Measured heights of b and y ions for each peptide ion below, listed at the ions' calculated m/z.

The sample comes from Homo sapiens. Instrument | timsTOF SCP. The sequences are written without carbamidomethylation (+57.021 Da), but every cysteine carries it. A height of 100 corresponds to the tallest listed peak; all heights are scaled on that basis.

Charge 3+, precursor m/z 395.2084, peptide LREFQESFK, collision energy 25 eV
294.181; 36 (y_2)
337.685; 22 (b_5²⁺)
381.213; 39 (y_3)
399.235; 100 (b_3)
510.256; 70 (y_4)
535.767; 59 (y_8²⁺)
546.303; 39 (b_4)
638.314; 32 (y_5)
674.362; 27 (b_5)
785.383; 37 (y_6)
803.405; 56 (b_6)

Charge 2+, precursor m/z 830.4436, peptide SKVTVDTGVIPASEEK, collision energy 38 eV
315.203; 100 (b_3)
416.250; 84 (b_4)
515.319; 36 (b_5)
630.346; 59 (b_6)
660.320; 83 (y_6)
773.404; 66 (y_7)
887.483; 72 (b_9)
929.494; 62 (y_9)
1000.567; 69 (b_10)
1030.542; 63 (y_10)
1145.568; 30 (y_11)
1244.637; 64 (y_12)
1384.732; 57 (b_14)

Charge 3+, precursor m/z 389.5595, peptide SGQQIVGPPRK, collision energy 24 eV
249.163; 43 (y_4²⁺)
273.119; 77 (b_3)
400.267; 58 (y_3)
401.178; 16 (b_4)
497.319; 57 (y_4)
514.262; 51 (b_5)
554.341; 100 (y_5)
653.409; 60 (y_6)
766.493; 46 (y_7)
894.552; 14 (y_8)

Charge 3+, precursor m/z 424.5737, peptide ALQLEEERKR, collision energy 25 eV
294.682; 10 (y_4²⁺)
303.214; 11 (y_2)
359.204; 15 (y_5²⁺)
423.725; 26 (y_6²⁺)
459.315; 8 (y_3)
480.267; 19 (y_7²⁺)
485.254; 16 (b_8²⁺)
544.296; 100 (y_8²⁺)
588.358; 5 (y_4)
600.838; 17 (y_9²⁺)
684.356; 8 (b_6)
813.399; 5 (b_7)
846.443; 9 (y_6)

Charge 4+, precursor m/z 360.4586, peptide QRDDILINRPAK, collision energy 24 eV
285.167; 75 (b_2)
315.203; 77 (y_3)
406.261; 100 (y_7²⁺)
515.221; 70 (b_4)
585.347; 74 (y_5)
628.305; 20 (b_5)
698.431; 37 (y_6)
811.515; 46 (y_7)

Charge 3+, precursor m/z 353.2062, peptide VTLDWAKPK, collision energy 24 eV
201.123; 100 (b_2)
244.166; 70 (y_2)
372.261; 85 (y_3)
443.298; 90 (y_4)
629.377; 46 (y_5)
744.404; 86 (y_6)

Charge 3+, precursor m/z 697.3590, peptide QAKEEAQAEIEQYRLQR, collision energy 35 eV
393.193; 53 (b_7²⁺)
457.241; 39 (b_4)
553.309; 69 (y_8²⁺)
586.283; 7 (b_5)
717.378; 87 (y_11²⁺)
752.897; 100 (y_12²⁺)
817.418; 89 (y_13²⁺)
863.485; 74 (y_6)
881.940; 60 (y_14²⁺)

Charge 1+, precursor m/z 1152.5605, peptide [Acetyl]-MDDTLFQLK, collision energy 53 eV
388.255; 52 (y_3)
505.160; 70 (b_4)
618.244; 58 (b_5)
648.408; 47 (y_5)
749.456; 100 (y_6)
765.312; 68 (b_6)
864.483; 49 (y_7)
893.371; 78 (b_7)
979.509; 45 (y_8)
1006.455; 72 (b_8)

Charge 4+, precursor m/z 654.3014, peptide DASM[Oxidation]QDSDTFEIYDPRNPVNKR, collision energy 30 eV
490.791; 91 (y_8²⁺)
549.197; 37 (b_5)
613.378; 36 (y_5)
629.836; 100 (y_10²⁺)
664.224; 69 (b_6)
686.378; 44 (y_11²⁺)
750.900; 25 (y_12²⁺)
751.256; 37 (b_7)
824.434; 45 (y_13²⁺)
980.575; 28 (y_8)
1097.530; 28 (y_18²⁺)
1243.442; 24 (b_11)

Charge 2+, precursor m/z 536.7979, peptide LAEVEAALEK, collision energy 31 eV
276.155; 16 (y_2)
314.171; 43 (b_3)
389.239; 34 (y_3)
460.277; 21 (y_4)
531.314; 100 (y_5)
542.282; 23 (b_5)
613.319; 27 (b_6)
660.356; 40 (y_6)
684.356; 18 (b_7)
759.425; 36 (y_7)
888.467; 29 (y_8)
959.504; 22 (y_9)

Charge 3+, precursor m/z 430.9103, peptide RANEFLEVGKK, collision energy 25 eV
275.208; 37 (y_2)
332.229; 30 (y_3)
337.216; 67 (y_6²⁺)
342.188; 43 (b_3)
431.298; 68 (y_4)
471.231; 85 (b_4)
560.340; 42 (y_5)
618.299; 100 (b_5)
673.424; 36 (y_6)
731.383; 46 (b_6)
820.493; 23 (y_7)
860.426; 57 (b_7)

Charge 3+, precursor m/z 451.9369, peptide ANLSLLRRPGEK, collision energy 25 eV
299.171; 28 (b_3)
384.740; 7 (b_7²⁺)
428.262; 81 (y_7²⁺)
430.230; 34 (y_4)
462.791; 32 (b_8²⁺)
484.804; 100 (y_8²⁺)
499.287; 39 (b_5)
528.320; 91 (y_9²⁺)
584.862; 46 (y_10²⁺)
586.331; 31 (y_5)
604.349; 51 (b_11²⁺)
612.372; 38 (b_6)
641.883; 36 (y_11²⁺)

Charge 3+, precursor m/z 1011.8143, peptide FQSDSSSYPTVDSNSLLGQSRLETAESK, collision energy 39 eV
276.134; 97 (b_2)
478.193; 66 (b_4)
652.257; 47 (b_6)
739.289; 76 (b_7)
902.353; 38 (b_8)
917.961; 94 (y_17²⁺)
1066.545; 88 (y_20²⁺)
1300.609; 73 (b_24²⁺)
1379.654; 100 (y_26²⁺)